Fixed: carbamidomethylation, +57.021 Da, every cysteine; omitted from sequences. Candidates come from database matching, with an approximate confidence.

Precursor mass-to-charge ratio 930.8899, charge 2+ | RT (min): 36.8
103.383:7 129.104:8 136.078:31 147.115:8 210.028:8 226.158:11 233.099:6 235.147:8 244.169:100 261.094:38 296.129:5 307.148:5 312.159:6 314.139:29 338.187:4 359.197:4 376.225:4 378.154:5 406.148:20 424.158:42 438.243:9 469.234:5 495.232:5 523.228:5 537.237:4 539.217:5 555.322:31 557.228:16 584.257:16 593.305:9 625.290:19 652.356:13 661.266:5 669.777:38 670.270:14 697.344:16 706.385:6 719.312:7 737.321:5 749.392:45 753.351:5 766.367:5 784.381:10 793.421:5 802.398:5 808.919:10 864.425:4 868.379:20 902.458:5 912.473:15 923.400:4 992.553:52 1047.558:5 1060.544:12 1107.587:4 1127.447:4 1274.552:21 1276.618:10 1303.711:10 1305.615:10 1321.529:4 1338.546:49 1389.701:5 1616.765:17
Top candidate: EMYVPNGM[Oxidation]ADAETECK (0.99)
Modified residues: oxidation on M8
Formula: C75H117N19O30S3
Monoisotopic mass: 1859.7376 Da
Mass error: +14.9 ppm
Protein: Glucosamine-6-phosphate deaminase (nagB, A0A2R7ZXV2)
Residues: 91-106
Taxon: Carnobacterium divergens
Neutral mass: 1859.765 Da
Residues the ladder does not order: E1-M2, P5-N6, G7-D10, A11-E12, T13-E14
Explained peaks: 129.104: y(1)-H2O, 136.078: Imm-Y, 147.115: y(1), 233.099: a(2), 261.094: b(2), 307.148: y(2), 406.148: b(3)-H2O, 424.158: b(3), 495.232: a(4), 523.228: b(4), 537.237: y(4), 661.266: y(12)-NH3++, 669.777: y(12)++, 719.312: y(13)++, 737.321: y(6), 1127.447: y(10), 1274.552: y(12)-CH4SO, 1321.529: y(12)-NH3, 1338.546: y(12)

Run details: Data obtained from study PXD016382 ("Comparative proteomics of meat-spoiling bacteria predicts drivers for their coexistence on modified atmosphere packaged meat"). Digested with trypsin. Precursors were fragmented using HCD; instrument: Q Exactive HF-X.